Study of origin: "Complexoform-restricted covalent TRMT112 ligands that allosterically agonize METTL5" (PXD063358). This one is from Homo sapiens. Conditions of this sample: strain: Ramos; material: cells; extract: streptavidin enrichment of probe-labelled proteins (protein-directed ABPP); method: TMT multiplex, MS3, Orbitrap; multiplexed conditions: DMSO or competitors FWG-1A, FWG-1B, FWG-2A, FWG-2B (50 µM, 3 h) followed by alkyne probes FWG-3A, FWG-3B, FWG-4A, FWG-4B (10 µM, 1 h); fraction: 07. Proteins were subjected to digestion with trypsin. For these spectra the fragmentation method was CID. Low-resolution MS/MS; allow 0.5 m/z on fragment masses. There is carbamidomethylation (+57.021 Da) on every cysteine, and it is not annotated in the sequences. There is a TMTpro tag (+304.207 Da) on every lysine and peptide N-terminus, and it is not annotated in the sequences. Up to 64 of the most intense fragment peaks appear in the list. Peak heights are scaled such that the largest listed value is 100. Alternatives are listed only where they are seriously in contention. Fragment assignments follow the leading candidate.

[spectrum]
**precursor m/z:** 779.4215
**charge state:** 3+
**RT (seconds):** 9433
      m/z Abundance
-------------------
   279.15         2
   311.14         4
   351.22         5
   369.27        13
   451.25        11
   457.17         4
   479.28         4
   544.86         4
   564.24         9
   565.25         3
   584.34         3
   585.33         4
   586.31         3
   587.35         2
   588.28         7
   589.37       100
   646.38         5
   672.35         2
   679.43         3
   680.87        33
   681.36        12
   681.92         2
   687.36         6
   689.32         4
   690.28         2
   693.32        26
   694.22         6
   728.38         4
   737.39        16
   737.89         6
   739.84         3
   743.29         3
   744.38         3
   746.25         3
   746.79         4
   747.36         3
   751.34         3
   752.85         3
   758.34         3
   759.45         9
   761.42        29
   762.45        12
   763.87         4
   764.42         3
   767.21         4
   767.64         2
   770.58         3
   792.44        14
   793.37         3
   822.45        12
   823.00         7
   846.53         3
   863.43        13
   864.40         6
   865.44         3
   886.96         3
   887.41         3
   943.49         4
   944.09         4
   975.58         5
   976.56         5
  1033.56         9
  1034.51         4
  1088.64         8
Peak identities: y3 +M(ox)ER 451.25; y4 +L 564.24; y5 +E 693.32; y6 +V 792.44; y7 +A 863.43; y8 +L 976.56; y9 +G 1033.56; b3 +ELV 646.38; b4 +L 759.45; b5 +S 846.53; b6 +E 975.58; b7 +L 1088.64; b10²⁺ +SQG 680.87; b13²⁺ +LAV 822.45; y4 iso1 565.25; y5 iso1 694.22; y6 iso1 793.37; y7 iso1 864.40; y9 iso1 1034.51
Hits:
  ELVLSELSQGLAVELM(ox)ER (prob. 90%)
PTMs: oxidation on M16 | Chemical formula: C95[13C]7H175N23[15N]2O34S | Precursor mass error: -8.7 ppm | Matched intensity: 36% | Bond coverage: 12 of 17 | Stretches of unproven order: E1-V3, S8-Q9, M16-R18